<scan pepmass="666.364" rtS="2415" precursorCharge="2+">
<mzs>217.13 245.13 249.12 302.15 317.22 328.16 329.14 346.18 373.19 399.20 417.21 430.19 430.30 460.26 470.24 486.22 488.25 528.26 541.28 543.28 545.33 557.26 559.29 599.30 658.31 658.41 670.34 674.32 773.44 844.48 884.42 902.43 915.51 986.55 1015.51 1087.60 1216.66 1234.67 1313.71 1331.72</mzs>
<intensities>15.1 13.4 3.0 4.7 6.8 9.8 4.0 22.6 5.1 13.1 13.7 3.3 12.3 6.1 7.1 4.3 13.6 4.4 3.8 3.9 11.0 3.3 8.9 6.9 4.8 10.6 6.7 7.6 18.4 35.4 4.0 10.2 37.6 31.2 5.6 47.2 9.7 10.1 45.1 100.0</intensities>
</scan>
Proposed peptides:
1) PFTAAADIDLAVK [99%]
Molecular formula: C61H98N14O19
Intensity explained: 84%
Bond coverage: 10 of 12
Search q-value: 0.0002
Protein's organism: Caulobacter vibrioides
Precursor neutral mass: 1330.713 Da
What each peak is: a(2) (217.13); b(2) (245.13); int(FT) (249.12); y(3) (317.22); b(3)-H2O (328.16); int(AAAD) (329.14); b(3) (346.18); b(4)-H2O (399.20); b(4) (417.21); y(4) (430.30); a(5) (460.26); b(5)-H2O (470.24); b(5) (488.25); b(6)-H2O (541.28); y(5) (545.33); b(6) (559.29); y(6) (658.41); b(7) (674.32); y(7) (773.44); y(8) (844.48); b(9)-H2O (884.42); b(9) (902.43); y(9) (915.51); y(10) (986.55); b(10) (1015.51); y(11) (1087.60); y(12)-H2O (1216.66); y(12) (1234.67); precursor (1331.72)

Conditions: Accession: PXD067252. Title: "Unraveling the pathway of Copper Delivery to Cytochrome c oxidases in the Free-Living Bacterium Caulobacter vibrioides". The sample was obtained from Caulobacter vibrioides NA1000. The sample: strain: NA1000; material: whole cells. Protein digestion was performed with trypsin. Run on timsTOF Pro.